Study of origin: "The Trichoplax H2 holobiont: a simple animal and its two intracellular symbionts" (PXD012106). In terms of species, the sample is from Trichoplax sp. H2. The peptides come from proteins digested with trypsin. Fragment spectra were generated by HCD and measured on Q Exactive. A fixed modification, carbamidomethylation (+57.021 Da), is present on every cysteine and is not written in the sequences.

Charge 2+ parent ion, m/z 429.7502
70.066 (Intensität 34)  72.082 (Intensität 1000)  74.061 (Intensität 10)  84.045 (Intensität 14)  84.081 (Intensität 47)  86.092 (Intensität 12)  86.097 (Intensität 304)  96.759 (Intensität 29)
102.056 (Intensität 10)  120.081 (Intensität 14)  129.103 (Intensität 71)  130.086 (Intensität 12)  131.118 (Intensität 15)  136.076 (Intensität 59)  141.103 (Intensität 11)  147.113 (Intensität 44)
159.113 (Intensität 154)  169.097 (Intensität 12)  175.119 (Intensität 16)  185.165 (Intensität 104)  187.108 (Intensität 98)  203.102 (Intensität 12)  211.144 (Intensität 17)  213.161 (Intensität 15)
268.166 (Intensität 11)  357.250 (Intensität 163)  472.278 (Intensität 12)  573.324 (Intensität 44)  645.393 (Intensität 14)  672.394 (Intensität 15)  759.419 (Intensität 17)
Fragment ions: 70.066 imm. P; 72.082 imm. V; 74.061 imm. T; 84.081 imm. K-NH3; 86.097 imm. L/I; 129.103 y1-H2O; 130.086 y1-NH3; 147.113 y1; 159.113 a2; 169.097 b2-H2O; 187.108 b2; 211.144 int(PI); 268.166 b3-H2O; 357.250 y3; 472.278 y4; 573.324 y5; 672.394 y6; 759.419 y7
Candidate peptides:
- VSVTDPIK (almost certain, 99%)
Chemical formula: C38H67N9O13; Calculated monoisotopic mass: 857.4858 Da; Precursor mass error: +0.0 ppm; Explained intensity: 86%; Source protein: Gamma-glutamyltransferase (TRIADDRAFT_59244, B3S594); Protein positions: 267-274; Observed mass: 857.486 Da; Residues whose order the peaks leave open: P6-I7